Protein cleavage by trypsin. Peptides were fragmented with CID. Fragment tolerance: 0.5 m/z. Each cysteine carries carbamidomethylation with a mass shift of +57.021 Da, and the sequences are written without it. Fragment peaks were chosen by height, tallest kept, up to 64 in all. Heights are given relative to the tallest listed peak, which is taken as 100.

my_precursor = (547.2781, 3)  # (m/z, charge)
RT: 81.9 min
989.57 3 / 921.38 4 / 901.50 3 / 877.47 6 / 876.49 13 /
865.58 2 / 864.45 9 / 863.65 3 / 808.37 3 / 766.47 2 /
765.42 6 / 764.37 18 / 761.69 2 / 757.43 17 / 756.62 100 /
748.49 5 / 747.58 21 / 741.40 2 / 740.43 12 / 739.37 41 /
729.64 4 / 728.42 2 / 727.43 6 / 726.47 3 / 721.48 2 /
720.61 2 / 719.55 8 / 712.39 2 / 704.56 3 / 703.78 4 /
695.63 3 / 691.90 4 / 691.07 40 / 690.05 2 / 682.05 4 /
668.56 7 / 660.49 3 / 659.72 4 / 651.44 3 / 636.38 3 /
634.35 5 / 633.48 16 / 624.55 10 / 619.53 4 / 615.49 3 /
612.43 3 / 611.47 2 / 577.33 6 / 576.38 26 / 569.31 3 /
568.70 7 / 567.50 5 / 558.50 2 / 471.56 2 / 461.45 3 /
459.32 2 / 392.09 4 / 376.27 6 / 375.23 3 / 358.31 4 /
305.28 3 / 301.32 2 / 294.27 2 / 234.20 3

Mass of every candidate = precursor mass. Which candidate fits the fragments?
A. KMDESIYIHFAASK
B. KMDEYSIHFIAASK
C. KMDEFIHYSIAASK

KMDEFIHYSIAASK, option C.

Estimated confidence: 99%
Peaks accounted for:
m/z 234.20: y2
m/z 305.28: y3
m/z 376.27: y4
m/z 576.38: y6
m/z 739.37: y7
m/z 876.49: y8
m/z 989.57: y9
m/z 633.48: y11++
m/z 691.07: y12++
m/z 756.62: y13++
m/z 375.23: b3
m/z 651.44: b5
m/z 764.37: b6
m/z 901.50: b7
m/z 624.55: y11-H2O++ or b10-NH3++
m/z 747.58: b13++ or y13-H2O++
m/z 577.33: y6 M+1
m/z 740.43: y7 M+1
m/z 765.42: b6 M+1
m/z 877.47: y8 M+1